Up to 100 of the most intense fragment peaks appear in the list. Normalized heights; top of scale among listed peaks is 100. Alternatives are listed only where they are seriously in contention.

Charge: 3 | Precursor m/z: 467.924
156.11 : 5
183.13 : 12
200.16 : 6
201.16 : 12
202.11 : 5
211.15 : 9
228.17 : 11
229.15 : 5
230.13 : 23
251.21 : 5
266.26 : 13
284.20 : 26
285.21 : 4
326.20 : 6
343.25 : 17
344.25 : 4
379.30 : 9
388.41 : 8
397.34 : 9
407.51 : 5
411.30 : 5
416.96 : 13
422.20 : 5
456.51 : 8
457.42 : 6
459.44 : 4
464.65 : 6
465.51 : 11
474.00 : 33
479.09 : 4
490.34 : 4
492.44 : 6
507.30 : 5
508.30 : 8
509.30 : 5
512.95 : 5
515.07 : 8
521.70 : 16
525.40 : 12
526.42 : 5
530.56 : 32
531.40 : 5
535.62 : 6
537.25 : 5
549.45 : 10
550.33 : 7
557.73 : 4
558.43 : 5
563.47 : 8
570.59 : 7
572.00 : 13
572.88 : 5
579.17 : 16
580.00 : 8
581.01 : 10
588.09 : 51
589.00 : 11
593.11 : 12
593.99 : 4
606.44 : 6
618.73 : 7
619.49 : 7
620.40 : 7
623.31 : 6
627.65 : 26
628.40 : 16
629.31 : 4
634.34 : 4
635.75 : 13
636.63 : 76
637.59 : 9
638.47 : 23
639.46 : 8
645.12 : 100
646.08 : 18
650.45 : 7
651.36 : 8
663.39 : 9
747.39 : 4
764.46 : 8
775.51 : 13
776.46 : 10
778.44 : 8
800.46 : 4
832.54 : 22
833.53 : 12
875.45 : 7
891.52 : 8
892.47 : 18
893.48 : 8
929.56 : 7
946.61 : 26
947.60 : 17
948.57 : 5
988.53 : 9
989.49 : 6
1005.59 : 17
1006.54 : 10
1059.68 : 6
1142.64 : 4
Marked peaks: 284.20 -> y2+, 397.34 -> y3+, 525.40 -> y4+, 638.47 -> y5+, 775.51 -> y6+, 388.41 -> y6++, 832.54 -> y7+, 416.96 -> y7++, 946.61 -> y8+, 474.00 -> y8++, 1059.68 -> y9+, 530.56 -> y9++, 588.09 -> y10++, 645.12 -> y11++, 228.17 -> b2+, 343.25 -> b3+, 764.46 -> b7+, 1005.59 -> b9+, 628.40 -> b11++, 266.26 -> y2-H2O+, 379.30 -> y3-H2O+, 929.56 -> y8-NH3+, 211.15 -> b2-NH3+, 326.20 -> b3-NH3+, 747.39 -> b7-NH3+, 200.16 -> a2+, 526.42 -> y4+ isotope, 639.46 -> y5+ isotope, 833.53 -> y7+ isotope, 947.60 -> y8+ isotope, 1006.54 -> b9+ isotope
Sequence: INDLNGHLQIHK - 99%
Modifications: none; Formula: C61H100N20O18; Calculated monoisotopic mass: 1400.7524 Da; Share of listed intensity explained: 47%; Cleavages seen: 11 of 11; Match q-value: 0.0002; Residues the ladder does not order: none

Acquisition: The enzyme used for digestion was trypsin. MS2 spectra: HCD, acquired on Orbitrap Fusion Lumos. Fragments were measured at unit resolution, so match them within 0.5 m/z.